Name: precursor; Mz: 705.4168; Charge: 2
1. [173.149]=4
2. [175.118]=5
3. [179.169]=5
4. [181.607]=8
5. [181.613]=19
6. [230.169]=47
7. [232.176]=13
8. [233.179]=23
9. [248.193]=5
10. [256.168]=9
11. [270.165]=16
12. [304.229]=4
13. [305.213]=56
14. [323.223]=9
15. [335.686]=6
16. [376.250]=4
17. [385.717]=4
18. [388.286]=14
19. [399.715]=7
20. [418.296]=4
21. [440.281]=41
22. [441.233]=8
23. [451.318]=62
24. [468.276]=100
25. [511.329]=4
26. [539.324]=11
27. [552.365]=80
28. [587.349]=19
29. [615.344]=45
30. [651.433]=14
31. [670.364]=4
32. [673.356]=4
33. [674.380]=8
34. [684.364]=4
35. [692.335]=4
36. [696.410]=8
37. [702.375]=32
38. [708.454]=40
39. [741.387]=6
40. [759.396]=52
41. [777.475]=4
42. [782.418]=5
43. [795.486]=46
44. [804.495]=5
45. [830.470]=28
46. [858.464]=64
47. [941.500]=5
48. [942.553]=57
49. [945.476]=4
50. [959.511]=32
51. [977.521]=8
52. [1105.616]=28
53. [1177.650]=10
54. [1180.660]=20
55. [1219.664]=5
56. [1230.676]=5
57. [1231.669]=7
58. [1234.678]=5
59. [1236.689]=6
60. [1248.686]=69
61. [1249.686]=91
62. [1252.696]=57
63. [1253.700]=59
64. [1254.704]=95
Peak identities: 305.213 [tag ion] | 440.281 [a1] | 451.318 [y1] | 468.276 [b1] | 552.365 [y2] | 587.349 [a2] | 615.344 [b2] | 651.433 [y3] | 674.380 [a3] | 684.364 [b3-H2O] | 696.410 [p-H2O++] | 702.375 [b3] | 708.454 [y4] | 741.387 [b4-H2O] | 759.396 [b4] | 777.475 [y5-H2O] | 795.486 [y5] | 830.470 [a5] | 858.464 [b5] | 941.500 [b6-H2O] | 942.553 [y6] | 959.511 [b6]
Shortlist:
#1 [TMTpro]-YFSGVTK[TMTpro] | 99%
Chemical formula: C54[13C]14H106N10[15N]4O17 | Theoretical neutral mass: 1408.8211 Da | Intensity explained: 53% | Bond coverage: 6 of 6 | Taxon: Homo sapiens | Observed mass: 1408.819 Da

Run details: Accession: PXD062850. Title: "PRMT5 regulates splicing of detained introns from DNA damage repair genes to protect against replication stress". The sample is from Homo sapiens. Sample conditions: material: Merkel cell carcinoma cells. The peptides come from proteins digested with trypsin. Spectra were acquired by HCD fragmentation; the instrument was Orbitrap Eclipse.